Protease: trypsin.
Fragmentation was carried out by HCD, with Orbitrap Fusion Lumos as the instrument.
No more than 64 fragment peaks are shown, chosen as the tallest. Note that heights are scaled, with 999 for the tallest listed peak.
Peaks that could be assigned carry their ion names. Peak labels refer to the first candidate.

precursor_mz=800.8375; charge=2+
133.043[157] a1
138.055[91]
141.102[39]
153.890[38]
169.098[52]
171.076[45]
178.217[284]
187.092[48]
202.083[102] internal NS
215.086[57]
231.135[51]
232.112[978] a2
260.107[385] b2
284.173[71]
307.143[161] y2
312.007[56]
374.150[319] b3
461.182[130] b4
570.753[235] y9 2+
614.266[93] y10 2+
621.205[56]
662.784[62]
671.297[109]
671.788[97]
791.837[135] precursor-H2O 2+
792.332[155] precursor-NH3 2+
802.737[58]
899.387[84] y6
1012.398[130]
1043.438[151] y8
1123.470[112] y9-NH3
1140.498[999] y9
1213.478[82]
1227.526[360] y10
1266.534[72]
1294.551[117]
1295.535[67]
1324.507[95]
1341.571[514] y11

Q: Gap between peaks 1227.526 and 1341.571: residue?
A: With a residue mass of 114.043, asparagine (N) matches the gap of 114.045.

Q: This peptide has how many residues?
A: Length: 13 residues.

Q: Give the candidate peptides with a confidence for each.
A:
- C(+57.02)VNSPGSFRC(+57.02)EC(+57.02)K, 0.99

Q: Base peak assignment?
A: For m/z 1140.498, the assignment is y9: the last 9 residues (PGSFRCECK), charge 1+.